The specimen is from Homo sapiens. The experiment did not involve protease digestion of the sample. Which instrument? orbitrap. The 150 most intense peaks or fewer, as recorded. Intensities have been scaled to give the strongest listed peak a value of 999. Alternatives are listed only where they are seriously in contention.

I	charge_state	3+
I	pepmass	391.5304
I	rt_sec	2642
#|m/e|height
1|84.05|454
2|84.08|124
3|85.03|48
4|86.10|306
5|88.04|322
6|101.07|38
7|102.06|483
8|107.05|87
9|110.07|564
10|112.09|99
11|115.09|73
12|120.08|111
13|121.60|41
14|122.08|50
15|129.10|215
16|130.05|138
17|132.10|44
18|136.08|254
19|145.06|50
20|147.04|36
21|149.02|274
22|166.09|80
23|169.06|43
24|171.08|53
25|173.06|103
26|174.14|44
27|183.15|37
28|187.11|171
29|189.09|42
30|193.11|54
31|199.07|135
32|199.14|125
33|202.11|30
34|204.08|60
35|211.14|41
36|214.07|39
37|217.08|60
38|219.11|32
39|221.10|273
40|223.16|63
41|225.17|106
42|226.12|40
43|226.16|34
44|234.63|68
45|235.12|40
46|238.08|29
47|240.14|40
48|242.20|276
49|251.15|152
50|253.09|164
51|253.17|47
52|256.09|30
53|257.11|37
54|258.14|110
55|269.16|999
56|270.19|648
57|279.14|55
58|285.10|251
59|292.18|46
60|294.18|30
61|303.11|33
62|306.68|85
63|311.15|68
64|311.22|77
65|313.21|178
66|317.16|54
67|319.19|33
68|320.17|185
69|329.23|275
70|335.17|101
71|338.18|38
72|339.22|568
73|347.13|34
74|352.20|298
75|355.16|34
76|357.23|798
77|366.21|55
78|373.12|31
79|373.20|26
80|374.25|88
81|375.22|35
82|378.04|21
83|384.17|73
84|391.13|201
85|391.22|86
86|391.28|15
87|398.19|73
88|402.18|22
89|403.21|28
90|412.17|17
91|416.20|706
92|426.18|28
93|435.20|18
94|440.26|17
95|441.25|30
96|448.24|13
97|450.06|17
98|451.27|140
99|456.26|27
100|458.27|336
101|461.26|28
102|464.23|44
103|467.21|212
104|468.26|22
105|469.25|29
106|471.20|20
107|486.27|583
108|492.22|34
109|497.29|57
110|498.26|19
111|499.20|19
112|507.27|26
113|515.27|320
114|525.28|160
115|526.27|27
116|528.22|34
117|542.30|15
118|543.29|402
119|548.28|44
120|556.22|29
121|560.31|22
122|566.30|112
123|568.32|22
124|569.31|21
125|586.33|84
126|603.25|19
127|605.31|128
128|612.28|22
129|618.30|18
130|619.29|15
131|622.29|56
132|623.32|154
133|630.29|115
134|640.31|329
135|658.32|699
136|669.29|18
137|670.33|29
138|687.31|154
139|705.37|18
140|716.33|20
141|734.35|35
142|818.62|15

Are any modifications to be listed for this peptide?
Yes (oxidation on M8).

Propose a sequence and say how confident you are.
RLSEGDVM[+15.9949]HL (0.99)

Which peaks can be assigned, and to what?
269.16 (y2), 357.23 (b3), 416.20 (y3), 658.32 (b6), 270.19 (b2), 486.27 (b4), 339.22 (b3-H2O), 110.07 (imm. H), 102.06 (imm. E), 84.05 (imm. E-H2O), 543.29 (b5), 458.27 (a4), 640.31 (b6-H2O), 88.04 (imm. D), 515.27 (y4), 86.10 (imm. L/I), 352.20 (y3-CH4SO), 242.20 (a2), 329.23 (a3), 285.10 (internal-M[+15.9949]H), 525.28 (b5-H2O), 687.31 (y6), 623.32 (y6-CH4SO), 251.15 (y2-H2O), 451.27 (y4-CH4SO), 199.07 (internal-SE-H2O), 630.29 (y5), 566.30 (y5-CH4SO), 258.14 (y4 2+), 173.06 (internal-GD), 112.09 (imm. R-NH3), 398.19 (y3-H2O), 384.17 (internal-VM[+15.9949]H), 234.63 (b4-H2O 2+), 217.08 (internal-SE), 145.06 (internal-GD-CO), 253.17 (b2-NH3), 132.10 (y1), 189.09 (internal-SE-CO), 257.11 (internal-M[+15.9949]H-CO), 526.27 (b5-NH3), 468.26 (b4-H2O), 612.28 (y5-H2O), 499.20 (internal-DVM[+15.9949]H)

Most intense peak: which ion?
That's y2 at m/z 269.16, in other words the last 2 residues (HL), charge 1+.

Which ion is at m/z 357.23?
The signal at m/z 357.23 corresponds to b3, namely the first 3 residues (RLS), charge 1+.

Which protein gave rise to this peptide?
Melanoma antigen preferentially expressed in tumors (PRAME, P78395), residues 333 to 342.